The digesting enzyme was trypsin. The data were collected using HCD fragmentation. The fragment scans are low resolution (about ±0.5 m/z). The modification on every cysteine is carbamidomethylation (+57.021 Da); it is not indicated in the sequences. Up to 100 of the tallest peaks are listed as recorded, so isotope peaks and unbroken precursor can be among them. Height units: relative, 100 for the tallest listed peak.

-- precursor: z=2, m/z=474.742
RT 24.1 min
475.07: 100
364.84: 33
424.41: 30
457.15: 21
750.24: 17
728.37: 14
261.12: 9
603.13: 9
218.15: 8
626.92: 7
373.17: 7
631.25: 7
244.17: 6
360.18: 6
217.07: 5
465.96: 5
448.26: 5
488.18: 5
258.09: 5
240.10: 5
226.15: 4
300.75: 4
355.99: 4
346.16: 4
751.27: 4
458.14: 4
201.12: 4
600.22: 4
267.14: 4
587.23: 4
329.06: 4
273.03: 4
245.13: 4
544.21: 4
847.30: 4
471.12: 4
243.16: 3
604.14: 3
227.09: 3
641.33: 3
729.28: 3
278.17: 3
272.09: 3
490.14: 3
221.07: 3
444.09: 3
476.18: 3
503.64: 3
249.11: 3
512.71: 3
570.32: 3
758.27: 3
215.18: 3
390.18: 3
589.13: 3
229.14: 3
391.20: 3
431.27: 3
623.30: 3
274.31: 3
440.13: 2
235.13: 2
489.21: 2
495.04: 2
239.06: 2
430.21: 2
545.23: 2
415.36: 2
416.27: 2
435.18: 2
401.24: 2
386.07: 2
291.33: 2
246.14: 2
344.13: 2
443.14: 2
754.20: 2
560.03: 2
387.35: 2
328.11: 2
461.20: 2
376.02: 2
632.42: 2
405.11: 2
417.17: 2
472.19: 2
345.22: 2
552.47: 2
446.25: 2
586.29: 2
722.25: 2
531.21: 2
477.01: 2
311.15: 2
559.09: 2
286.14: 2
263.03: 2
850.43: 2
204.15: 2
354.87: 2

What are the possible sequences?
TPFDQVNK
Assignment confidence: confident
Also possible: nothing close

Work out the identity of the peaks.
m/z 261.12: y(2) +NK
m/z 360.18: y(3) +V
m/z 488.18: y(4) +Q
m/z 603.13: y(5) +D
m/z 750.24: y(6) +F
m/z 847.30: y(7) +P
m/z 424.41: y(7)^2
m/z 346.16: b(3) +TPF
m/z 461.20: b(4) +D
m/z 589.13: b(5) +Q
m/z 586.29: y(5)-NH3
m/z 328.11: b(3)-H2O
m/z 443.14: b(4)-H2O
m/z 465.96: parent-H2O^2
m/z 604.14: y(5) M+1
m/z 751.27: y(6) M+1

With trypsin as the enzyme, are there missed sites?
It has none.

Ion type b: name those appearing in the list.
b3, b4 and b5.